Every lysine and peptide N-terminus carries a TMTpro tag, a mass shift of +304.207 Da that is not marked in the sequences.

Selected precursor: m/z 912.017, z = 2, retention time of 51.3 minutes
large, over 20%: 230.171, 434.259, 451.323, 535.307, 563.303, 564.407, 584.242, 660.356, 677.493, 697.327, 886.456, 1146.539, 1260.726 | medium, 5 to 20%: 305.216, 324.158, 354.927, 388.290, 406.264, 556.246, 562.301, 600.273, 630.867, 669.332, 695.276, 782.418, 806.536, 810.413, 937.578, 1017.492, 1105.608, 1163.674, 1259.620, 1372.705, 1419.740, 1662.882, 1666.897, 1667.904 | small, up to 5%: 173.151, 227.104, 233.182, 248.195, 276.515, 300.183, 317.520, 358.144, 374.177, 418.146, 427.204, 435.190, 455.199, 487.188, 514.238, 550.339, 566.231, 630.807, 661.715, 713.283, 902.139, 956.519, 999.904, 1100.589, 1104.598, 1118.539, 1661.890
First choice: EEPPEMELLK
Confidence in the match: confident
Monoisotopic mass: 1822.0043 Da | Matched intensity: 75% | From protein: Trafficking protein particle complex 8 (Trappc8, A0A286YCX6) | Protein positions: 1281-1290 | Neutral mass: 1822.019 Da | Order not fixed by the main ion series: P4-E5
Labelled peaks:
- 451.323: y1
- 564.407: y2
- 677.493: y3
- 806.536: y4
- 937.578: y5
- 1163.674: y7
- 1260.726: y8
- 630.867: y8++
- 434.259: b1
- 563.303: b2
- 660.356: b3
- 886.456: b5
- 1017.492: b6
- 1146.539: b7
- 1259.620: b8
- 1372.705: b9
- 406.264: a1
- 535.307: a2
- 1118.539: a7
- 227.104: internal EP
- 324.158: internal EPP
- 358.144: internal PEM
- 374.177: internal MEL
- 455.199: internal PPEM
- 487.188: internal PEME
- 584.242: internal PPEME
- 600.273: internal PEMEL
- 697.327: internal PPEMEL
- 305.216: whole tag

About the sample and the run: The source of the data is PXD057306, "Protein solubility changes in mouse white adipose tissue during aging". Organism(s): Mus musculus. Conditions of this sample: run type: fraction series; material: white adipose tissue; fraction: basic pH reverse phase fraction 19. Protein digestion was performed with trypsin. MS/MS on Q Exactive HF, fragmentation by HCD.